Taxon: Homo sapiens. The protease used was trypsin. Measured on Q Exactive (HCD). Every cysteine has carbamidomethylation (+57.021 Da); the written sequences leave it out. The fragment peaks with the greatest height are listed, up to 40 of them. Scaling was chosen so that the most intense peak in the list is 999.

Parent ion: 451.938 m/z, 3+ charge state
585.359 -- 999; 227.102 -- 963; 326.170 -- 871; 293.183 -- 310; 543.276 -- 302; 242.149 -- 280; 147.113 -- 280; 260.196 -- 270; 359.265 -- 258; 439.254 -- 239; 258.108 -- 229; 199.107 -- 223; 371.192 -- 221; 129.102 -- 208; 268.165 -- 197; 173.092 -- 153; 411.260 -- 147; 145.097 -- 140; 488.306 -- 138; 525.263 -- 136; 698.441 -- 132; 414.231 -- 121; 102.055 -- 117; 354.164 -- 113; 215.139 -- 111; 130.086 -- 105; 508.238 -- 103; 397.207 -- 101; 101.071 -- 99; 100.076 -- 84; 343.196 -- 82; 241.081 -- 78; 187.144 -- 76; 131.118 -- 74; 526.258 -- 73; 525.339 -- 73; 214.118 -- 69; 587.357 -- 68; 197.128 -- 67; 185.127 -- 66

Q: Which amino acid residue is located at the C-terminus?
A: Lysine, written K.

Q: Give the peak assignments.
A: 147.113 y1 +K, 260.196 y2 +L, 359.265 y3 +V, 488.306 y4 +E, 585.359 y5 +P, 293.183 y5 2+, 698.441 y6 +L, 173.092 b2 +AT, 414.231 b4 +LQ, 543.276 b5 +E, 129.102 y1-H2O, 130.086 y1-NH3, 268.165 b3-H2O, 397.207 b4-NH3, 525.263 b5-H2O, 145.097 a2, 187.144 internal TL-CO, 197.128 internal TL-H2O, 199.107 internal PE-CO, 215.139 internal TL, 227.102 internal PE, 242.149 internal LQ, 258.108 internal QE, 326.170 internal PEV, 343.196 internal TLQ, 371.192 internal LQE, 439.254 internal LPEV, 101.071 imm Q, 102.055 imm E

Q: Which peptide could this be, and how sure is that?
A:
#1 ATLQEILPEVLK [0.99]

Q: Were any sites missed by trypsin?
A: No site was missed.

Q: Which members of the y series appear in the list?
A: y1, y2, y3, y4, y5 and y6.

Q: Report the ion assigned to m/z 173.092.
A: It is b2 at m/z 173.092: the first 2 residues (AT), charge 1+.